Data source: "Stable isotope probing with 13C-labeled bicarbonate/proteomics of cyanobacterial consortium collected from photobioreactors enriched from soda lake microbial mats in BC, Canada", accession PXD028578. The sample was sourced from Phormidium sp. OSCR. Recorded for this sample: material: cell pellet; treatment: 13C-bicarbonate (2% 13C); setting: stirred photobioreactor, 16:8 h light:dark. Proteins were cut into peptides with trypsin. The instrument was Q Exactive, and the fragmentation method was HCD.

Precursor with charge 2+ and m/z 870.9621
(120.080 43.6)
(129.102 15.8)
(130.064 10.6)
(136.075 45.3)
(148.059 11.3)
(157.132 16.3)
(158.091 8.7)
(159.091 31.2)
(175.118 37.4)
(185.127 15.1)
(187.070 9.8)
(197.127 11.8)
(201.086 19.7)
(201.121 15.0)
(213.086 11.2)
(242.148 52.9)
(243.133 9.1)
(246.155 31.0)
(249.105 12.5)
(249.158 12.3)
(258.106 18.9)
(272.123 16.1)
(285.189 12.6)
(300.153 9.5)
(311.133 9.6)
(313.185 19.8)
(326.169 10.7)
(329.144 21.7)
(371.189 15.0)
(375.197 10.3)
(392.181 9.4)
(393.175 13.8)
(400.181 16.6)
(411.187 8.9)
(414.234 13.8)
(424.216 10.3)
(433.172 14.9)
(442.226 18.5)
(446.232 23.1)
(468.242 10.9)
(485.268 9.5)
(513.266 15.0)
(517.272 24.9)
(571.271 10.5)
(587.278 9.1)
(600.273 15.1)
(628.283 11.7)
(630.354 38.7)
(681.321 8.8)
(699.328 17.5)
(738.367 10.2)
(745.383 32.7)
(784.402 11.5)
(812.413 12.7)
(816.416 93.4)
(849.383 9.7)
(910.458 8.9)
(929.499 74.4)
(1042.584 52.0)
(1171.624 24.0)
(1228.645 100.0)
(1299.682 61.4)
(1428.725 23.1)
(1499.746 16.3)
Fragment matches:
- 1228.645: y_12
- 816.416: y_8
- 929.499: y_9
- 1299.682: y_13
- 242.148: b_3
- 1042.584: y_10
- 630.354: y_6
- 175.118: y_1
- 745.383: y_7
- 246.155: y_2
- 517.272: y_5
- 1171.624: y_11
- 1428.725: y_14
- 446.232: y_4
- 329.144: internal AEAG
- 313.185: b_4
- 201.086: internal AE
- 258.106: internal EAG
- 442.226: b_5
- 699.328: b_8
- 157.132: internal AI-CO
- 272.123: internal AEA
- 185.127: internal AI
- 513.266: b_6
- 371.189: internal AGEL
- 414.234: a_5
- 812.413: b_9
- 285.189: a_4
- 375.197: y_3
- 424.216: b_5-H2O
- 187.070: internal GE
- 485.268: a_6
- 300.153: internal GEL
- 243.133: internal EL
- 681.321: b_8-H2O
- 158.091: y_1-NH3
Best hit: GAIAEAGELLADIAAEAR
P(correct): 0.99
Runners-up: none found
Modified residues: none; Calculated monoisotopic mass: 1739.9054 Da; Precursor error: +2.5 ppm; Bonds covered: 15 of 17; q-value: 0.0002; Observed mass: 1739.910 Da; Order not fixed by the main ion series: G1-I3